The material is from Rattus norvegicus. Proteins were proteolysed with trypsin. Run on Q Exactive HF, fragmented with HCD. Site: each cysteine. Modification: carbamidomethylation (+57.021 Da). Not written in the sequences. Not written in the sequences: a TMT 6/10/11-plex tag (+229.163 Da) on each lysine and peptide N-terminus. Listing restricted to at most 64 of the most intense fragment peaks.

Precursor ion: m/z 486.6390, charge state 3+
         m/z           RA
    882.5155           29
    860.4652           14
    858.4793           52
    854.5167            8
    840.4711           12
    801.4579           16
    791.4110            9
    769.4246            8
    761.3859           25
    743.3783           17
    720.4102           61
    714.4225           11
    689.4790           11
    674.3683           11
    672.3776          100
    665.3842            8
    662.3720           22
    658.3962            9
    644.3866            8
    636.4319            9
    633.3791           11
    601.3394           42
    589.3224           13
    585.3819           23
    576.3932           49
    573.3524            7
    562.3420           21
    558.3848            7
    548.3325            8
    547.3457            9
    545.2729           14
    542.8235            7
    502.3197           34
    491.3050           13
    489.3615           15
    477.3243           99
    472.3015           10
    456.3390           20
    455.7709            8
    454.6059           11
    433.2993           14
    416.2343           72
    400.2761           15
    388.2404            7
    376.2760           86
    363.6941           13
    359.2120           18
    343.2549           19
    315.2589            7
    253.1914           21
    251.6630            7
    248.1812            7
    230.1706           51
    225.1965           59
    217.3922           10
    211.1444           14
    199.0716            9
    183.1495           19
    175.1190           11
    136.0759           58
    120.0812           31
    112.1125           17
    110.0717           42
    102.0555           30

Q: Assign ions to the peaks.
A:
Imm-E 102.06
cleaved tag 230.17
a1 315.26
b1 343.25
y1 376.28
b2 472.30
y2 477.32
y3-H2O 558.38
y3 576.39
b3 601.34
a4 644.39
b4 672.38
y4 689.48
b5 769.42
a6 854.52
b6 882.52

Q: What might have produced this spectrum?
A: LEEAPLVTK
How sure: 0.99